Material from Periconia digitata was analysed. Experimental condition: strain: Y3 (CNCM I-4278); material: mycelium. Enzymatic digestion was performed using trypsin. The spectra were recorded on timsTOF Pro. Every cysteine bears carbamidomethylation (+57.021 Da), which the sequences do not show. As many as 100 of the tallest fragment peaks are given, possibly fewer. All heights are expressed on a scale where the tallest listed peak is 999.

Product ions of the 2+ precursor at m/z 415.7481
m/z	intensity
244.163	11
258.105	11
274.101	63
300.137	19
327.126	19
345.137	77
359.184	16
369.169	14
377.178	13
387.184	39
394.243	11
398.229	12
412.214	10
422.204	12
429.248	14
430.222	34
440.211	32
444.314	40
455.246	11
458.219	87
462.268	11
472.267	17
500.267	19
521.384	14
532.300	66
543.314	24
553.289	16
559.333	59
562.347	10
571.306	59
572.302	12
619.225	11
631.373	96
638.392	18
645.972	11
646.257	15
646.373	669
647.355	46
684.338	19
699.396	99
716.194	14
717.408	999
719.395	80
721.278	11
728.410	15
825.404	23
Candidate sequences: {"IASDALIK": "99%"}
PTMs: none
Chemical formula: C37H67N9O12
Calculated mass: 829.4909 Da
Mass error: -11.2 ppm
Explained intensity: 74%
Bonds covered: 5 of 7
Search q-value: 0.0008
Protein: Ribosomal protein (PDIGIT_LOCUS1163, A0A9W4U2S2)
Location: 111-118
Species: Periconia digitata
Measured neutral mass: 829.482 Da
Peptide ends: one end was not made by the enzyme
Residues whose order the peaks leave open: S3-D4, I7-K8
Matched peaks:
mz,ion
244.163,a3+
274.101,internal-ASD
345.137,internal-ASDA
369.169,b4-H2O+
387.184,b4+
440.211,b5-H2O+
444.314,y4+
458.219,b5+
553.289,b6-H2O+
571.306,b6+
646.373,y6+
699.396,y7-H2O+
717.408,y7+